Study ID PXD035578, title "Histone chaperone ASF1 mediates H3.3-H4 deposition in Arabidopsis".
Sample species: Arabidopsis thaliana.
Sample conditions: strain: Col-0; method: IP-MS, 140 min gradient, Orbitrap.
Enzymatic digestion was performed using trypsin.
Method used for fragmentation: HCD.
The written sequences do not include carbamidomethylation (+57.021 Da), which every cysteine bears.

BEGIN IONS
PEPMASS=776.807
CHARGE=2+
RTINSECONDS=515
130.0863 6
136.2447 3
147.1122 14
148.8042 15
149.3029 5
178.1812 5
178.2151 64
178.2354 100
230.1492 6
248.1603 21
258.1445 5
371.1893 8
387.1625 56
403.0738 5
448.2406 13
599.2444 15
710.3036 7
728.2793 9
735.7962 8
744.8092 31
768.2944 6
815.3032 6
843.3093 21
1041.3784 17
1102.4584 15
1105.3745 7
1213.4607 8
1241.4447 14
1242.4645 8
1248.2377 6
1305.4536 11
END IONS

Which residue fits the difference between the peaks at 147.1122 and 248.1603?
The observed gap, 101.0481, agrees with the residue mass of threonine (T), 101.0477.

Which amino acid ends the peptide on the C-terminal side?
K, that is, lysine.

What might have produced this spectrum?
RDDPDEDM[Oxidation]DAETK - high, 99%

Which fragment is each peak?
y1-NH3 (130.09); y1 (147.11); y2-H2O (230.15); y2 (248.16); b3 (387.16); y4 (448.24); b5 (599.24); y6 (710.30); b6 (728.28); p-CH4SO 2+ (744.81); p-NH3 2+ (768.29); b7 (843.31); b9-CH4SO (1041.38); y10-CH4SO (1102.46); b9 (1105.37); b11 (1305.45)

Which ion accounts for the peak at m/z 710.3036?
Assignment for m/z 710.3036: y6, i.e. the last 6 residues (MDAETK), charge 1+.

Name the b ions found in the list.
b3, b5, b6, b7, b9 and b11.

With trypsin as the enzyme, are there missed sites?
1; cleavage was missed after R1.